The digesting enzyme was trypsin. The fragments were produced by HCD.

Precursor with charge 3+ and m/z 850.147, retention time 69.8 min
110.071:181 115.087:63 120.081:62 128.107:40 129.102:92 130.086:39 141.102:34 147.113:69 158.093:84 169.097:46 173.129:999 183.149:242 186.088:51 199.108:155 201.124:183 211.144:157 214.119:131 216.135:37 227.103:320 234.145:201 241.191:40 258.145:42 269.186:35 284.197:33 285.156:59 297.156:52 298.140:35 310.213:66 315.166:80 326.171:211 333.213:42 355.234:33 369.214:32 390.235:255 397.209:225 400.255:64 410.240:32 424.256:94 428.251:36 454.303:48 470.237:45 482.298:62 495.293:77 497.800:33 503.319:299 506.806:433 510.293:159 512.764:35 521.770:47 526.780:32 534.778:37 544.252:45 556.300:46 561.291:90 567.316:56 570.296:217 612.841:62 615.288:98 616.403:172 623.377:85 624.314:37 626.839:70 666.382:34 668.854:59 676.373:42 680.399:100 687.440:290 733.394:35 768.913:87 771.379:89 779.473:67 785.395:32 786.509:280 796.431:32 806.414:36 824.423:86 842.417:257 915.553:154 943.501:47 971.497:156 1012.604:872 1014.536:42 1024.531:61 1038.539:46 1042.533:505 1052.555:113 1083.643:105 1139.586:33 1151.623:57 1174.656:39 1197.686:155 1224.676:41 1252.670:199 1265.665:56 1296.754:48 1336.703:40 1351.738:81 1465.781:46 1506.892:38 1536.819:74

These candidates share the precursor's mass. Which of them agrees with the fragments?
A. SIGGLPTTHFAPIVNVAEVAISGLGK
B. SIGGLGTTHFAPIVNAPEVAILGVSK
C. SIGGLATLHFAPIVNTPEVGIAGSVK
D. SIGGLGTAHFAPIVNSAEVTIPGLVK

B = SIGGLGTTHFAPIVNAPEVAILGVSK. The b and y ion matches total 6 for A, 34 for B, 8 for C and 6 for D.

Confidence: 99%
Fragment assignments: 110.071 [imm. H]; 120.081 [imm. F]; 129.102 [y1-H2O]; 130.086 [y1-NH3]; 141.102 [int AP-CO]; 147.113 [y1]; 158.093 [int NA-CO]; 169.097 [int AP]; 173.129 [a2]; 183.149 [int PI-CO]; 186.088 [int NA]; 199.108 [int PE-CO]; 201.124 [b2]; 211.144 [int PI]; 214.119 [int VN]; 216.135 [y2-H2O]; 227.103 [int PE]; 234.145 [y2]; 258.145 [b3]; 284.197 [int VAI]; 285.156 [int VNA]; 297.156 [b4-H2O]; 298.140 [int APE]; 310.213 [int PIV]; 315.166 [b4]; 326.171 [int PEV]; 333.213 [y3]; 355.234 [int AILG]; 390.235 [y4]; 397.209 [int APEV]; 400.255 [a5]; 410.240 [b5-H2O]; 424.256 [int PIVN]; 428.251 [b5]; 495.293 [int PIVNA]; 497.800 [y10-H2O^2]; 503.319 [y5]; 506.806 [y10^2]; 510.293 [int PEVAI]; 512.764 [b11-H2O^2]; 521.770 [b11^2]; 561.291 [b12-H2O^2]; 570.296 [b12^2]; 616.403 [y6]; 623.377 [int PEVAIL]; 626.839 [b13^2]; 676.373 [b14^2]; 687.440 [y7]; 733.394 [b15^2]; 768.913 [b16^2]; 786.509 [y8]; 796.431 [a9]; 806.414 [b9-H2O]; 824.423 [b9]; 915.553 [y9]; 943.501 [a10]; 971.497 [b10]; 1012.604 [y10]; 1014.536 [a11]; 1024.531 [b11-H2O]; 1042.533 [b11]; 1083.643 [y11]; 1139.586 [b12]; 1174.656 [y24^2]; 1197.686 [y12]; 1224.676 [a13]; 1252.670 [b13]; 1296.754 [y13]; 1351.738 [b14]; 1465.781 [b15]; 1506.892 [y15]; 1536.819 [b16]